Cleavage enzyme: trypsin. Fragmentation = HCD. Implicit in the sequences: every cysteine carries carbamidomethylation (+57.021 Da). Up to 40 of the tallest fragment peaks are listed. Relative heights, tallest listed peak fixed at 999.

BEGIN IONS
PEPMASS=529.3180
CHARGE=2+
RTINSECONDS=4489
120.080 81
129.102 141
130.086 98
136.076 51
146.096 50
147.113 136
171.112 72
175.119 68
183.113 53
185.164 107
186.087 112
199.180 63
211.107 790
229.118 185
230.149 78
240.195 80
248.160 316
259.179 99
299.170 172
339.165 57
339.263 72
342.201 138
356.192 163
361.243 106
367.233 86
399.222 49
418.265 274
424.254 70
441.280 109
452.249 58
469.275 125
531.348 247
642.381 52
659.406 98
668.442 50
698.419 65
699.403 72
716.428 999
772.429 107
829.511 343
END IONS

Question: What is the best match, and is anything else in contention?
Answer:
1. [Acetyl]-SVLGQLGITK, 99%

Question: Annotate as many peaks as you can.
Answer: 129.102 y1-H2O; 130.086 y1-NH3; 147.113 y1; 171.112 int LG; 186.087 int GQ; 211.107 b2-H2O; 229.118 b2; 230.149 y2-H2O; 248.160 y2; 299.170 int LGQ; 342.201 b3; 356.192 int GQLG; 361.243 y3; 399.222 b4; 418.265 y4; 531.348 y5; 642.381 y6-NH3; 659.406 y6; 698.419 y7-H2O; 699.403 y7-NH3; 716.428 y7; 829.511 y8